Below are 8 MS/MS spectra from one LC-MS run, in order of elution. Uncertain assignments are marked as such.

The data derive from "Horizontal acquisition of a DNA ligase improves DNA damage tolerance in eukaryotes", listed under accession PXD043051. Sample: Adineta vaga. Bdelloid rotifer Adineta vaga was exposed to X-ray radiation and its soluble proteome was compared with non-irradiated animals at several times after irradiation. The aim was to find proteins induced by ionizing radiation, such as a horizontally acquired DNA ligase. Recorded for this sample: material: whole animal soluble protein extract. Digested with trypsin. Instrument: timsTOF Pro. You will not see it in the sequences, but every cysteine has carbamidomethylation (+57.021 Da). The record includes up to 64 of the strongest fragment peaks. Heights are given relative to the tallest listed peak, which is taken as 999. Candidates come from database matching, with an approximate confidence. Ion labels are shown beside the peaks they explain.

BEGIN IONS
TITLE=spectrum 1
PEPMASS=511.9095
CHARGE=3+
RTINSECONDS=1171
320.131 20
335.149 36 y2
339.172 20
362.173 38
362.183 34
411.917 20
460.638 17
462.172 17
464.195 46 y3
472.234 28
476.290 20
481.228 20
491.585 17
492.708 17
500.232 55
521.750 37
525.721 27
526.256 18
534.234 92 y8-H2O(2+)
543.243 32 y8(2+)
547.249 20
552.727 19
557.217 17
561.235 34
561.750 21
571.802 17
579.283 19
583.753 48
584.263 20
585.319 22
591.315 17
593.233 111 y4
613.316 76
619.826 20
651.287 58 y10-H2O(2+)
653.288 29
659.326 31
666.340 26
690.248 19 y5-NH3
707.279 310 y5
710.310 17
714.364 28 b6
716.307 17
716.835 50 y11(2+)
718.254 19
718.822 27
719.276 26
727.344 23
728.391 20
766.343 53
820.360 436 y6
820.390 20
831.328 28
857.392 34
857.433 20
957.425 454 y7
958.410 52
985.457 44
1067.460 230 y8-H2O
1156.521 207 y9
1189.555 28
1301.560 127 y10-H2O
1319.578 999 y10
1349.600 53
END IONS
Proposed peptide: TIYAQHLNEECR (prob. 99%)
Molecular formula: C64H100N20O22S; Share of listed intensity explained: 71%; Neutral mass: 1532.707 Da

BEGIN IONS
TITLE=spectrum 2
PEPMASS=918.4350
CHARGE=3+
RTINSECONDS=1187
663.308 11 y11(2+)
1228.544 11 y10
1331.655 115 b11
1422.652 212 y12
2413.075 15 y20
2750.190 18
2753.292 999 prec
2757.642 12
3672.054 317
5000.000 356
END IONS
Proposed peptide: VIQWATHHKDDPPPPEDDENREK (prob. 60%)
Neutral mass: 2752.283 Da

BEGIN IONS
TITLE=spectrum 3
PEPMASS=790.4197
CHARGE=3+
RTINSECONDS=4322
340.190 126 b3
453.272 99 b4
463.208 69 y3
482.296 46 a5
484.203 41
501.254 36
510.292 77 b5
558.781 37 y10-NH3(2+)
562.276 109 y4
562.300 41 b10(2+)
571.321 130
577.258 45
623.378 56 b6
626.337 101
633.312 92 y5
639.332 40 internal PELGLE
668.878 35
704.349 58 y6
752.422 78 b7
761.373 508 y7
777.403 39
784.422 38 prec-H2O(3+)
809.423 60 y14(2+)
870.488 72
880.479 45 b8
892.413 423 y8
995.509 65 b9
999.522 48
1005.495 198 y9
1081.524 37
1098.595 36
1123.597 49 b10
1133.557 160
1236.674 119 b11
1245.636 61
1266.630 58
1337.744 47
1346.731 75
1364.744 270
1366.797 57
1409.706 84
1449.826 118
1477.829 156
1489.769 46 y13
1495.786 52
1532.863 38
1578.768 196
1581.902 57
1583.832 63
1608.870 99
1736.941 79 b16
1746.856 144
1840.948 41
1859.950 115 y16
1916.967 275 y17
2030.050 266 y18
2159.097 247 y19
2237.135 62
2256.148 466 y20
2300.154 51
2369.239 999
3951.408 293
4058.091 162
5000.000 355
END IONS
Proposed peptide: LPELGLEQDKIKIMGAAVQCR (prob. 90%)
Molecular formula: C102H177N29O31S2; Share of listed intensity explained: 48%; Neutral mass: 2368.237 Da

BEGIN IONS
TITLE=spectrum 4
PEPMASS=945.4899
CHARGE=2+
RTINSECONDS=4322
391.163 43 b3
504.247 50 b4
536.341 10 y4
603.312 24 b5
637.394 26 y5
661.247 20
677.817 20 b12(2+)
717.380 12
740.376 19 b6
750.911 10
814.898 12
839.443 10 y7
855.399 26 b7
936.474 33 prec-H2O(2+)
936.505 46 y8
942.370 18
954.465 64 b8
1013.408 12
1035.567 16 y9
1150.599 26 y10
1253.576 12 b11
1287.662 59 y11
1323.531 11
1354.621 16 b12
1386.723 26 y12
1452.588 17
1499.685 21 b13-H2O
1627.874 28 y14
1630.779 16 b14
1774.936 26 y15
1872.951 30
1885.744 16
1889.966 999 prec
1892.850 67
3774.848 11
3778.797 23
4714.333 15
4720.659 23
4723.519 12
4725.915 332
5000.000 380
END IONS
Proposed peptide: DFQIVHDVPSDTYILK (prob. 99%)
Molecular formula: C87H132N20O27; Share of listed intensity explained: 61%; Neutral mass: 1888.965 Da

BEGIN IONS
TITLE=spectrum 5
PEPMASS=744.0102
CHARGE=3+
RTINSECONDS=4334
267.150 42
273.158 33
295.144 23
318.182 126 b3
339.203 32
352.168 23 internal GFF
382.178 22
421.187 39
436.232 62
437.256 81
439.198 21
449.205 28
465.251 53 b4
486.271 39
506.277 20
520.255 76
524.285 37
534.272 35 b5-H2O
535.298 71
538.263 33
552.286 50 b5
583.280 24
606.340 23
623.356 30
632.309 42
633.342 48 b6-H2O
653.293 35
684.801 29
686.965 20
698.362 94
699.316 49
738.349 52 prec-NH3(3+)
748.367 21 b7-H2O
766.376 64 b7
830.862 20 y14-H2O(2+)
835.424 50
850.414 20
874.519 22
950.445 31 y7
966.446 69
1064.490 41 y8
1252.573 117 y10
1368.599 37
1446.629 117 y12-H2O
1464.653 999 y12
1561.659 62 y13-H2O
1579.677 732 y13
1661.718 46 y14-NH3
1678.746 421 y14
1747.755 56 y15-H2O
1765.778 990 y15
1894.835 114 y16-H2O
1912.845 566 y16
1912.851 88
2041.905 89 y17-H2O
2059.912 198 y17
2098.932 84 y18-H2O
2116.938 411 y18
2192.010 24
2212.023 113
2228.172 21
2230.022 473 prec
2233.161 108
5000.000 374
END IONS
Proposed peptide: IGFFSVDPDSTNDHYVM(+15.99)NR (prob. 90%)
Molecular formula: C97H140N26O33S; Share of listed intensity explained: 76%; Neutral mass: 2229.009 Da

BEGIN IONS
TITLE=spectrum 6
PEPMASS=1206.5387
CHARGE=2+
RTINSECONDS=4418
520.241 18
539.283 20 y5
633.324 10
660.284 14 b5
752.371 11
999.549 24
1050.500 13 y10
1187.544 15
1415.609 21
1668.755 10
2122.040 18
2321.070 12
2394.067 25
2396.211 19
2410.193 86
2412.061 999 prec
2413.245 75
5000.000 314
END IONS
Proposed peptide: ACWELYCLEHGIEPDGTFSK (prob. 60%)
Neutral mass: 2411.063 Da

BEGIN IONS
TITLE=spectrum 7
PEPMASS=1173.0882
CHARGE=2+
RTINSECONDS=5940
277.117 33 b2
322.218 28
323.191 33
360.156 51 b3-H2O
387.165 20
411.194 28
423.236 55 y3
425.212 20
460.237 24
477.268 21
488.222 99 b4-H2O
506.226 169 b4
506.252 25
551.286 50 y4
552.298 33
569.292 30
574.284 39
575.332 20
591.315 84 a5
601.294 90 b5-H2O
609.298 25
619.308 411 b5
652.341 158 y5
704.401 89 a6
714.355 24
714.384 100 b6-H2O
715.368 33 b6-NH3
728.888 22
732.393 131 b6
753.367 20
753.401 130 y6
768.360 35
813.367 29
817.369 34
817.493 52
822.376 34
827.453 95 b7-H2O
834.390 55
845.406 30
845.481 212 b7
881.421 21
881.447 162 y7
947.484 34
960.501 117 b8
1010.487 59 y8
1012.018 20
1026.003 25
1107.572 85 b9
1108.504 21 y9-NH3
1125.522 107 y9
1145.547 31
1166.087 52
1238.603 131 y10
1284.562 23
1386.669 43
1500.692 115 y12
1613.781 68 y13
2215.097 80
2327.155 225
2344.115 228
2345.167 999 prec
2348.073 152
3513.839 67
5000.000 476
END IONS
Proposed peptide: EFTQILLDFIDEQTTQTFR (prob. 99%)
Molecular formula: C106H161N25O35; Share of listed intensity explained: 64%; Neutral mass: 2344.162 Da

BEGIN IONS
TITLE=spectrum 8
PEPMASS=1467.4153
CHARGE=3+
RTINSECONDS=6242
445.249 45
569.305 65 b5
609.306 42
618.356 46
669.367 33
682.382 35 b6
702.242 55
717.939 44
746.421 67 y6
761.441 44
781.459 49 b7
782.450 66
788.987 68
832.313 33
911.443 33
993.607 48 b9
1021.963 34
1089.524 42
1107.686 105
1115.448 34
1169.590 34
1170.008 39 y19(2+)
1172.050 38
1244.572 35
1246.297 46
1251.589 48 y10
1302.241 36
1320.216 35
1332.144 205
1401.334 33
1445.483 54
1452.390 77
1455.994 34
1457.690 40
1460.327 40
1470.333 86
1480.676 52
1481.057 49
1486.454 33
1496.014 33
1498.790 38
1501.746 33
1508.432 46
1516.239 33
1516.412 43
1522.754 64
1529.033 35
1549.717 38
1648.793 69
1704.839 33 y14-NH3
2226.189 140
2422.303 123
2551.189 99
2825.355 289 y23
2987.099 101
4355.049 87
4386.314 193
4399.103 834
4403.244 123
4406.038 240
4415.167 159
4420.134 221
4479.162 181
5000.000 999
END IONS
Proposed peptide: IVQNNIVVLIQDIIYPLLCINDDDIELFNDEPVEFVR (prob. 60%)
Neutral mass: 4399.224 Da